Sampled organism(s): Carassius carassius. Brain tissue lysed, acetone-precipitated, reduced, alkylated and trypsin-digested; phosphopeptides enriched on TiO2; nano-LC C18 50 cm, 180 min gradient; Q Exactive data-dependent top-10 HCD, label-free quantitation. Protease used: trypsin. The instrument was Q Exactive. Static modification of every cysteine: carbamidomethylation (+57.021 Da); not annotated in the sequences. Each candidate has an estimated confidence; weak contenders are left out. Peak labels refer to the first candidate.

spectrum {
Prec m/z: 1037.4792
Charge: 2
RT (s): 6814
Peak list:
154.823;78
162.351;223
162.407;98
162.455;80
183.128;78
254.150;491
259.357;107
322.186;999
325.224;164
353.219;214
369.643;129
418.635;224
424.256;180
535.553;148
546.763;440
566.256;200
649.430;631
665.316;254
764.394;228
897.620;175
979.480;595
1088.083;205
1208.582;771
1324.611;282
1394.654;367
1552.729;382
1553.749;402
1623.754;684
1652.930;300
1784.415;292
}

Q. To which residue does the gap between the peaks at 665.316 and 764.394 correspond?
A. The difference is 99.078, which corresponds to valine (V), residue mass 99.068.

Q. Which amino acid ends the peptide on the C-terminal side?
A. Arginine [R].

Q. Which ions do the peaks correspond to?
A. 322.186: y2 +FR, 566.256: y4 +ED, 665.316: y5 +V, 764.394: y6 +V, 979.480: y8 +SQ, 1208.582: y10 +TQ, 1394.654: y12 +AD, 1552.729: y14 +GT, 1623.754: y15 +A, 254.150: b3-H3PO4, 353.219: b4-H3PO4, 424.256: b5-H3PO4

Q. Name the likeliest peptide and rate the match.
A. ALS[Phospho]VAGTADTQSQVVEDFR
Posterior probability: 99%

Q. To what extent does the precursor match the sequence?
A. m/z (calc) = 1037.4781; error = +1.1 ppm.

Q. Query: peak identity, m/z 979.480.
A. m/z 979.480 corresponds to y8, i.e. the last 8 residues (SQVVEDFR), charge 1+.

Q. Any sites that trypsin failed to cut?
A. No, none.